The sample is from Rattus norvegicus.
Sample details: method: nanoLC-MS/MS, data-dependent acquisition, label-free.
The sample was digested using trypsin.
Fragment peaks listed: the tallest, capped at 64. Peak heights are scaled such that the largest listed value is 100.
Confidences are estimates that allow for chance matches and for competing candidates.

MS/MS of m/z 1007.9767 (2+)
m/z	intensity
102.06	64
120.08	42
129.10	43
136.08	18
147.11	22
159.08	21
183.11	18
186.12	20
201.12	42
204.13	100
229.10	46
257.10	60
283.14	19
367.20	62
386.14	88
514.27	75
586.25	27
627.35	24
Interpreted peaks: y1 (147.11); y2 (204.13); y3 (367.20); y4 (514.27); y5 (627.35); b2 (257.10); b3 (386.14); b5 (586.25); y1-H2O (129.10); y2-H2O (186.12); a2 (229.10); internal TG (159.08); internal VT-H2O (183.11); internal VT (201.12); Imm-E (102.06); Imm-F (120.08); Imm-Y (136.08)
Peptide: C[Pyro-carbamidomethyl]LEVTGTDQSSNLIFYGK (tentative, 40%)
Neutral mass: 2013.939 Da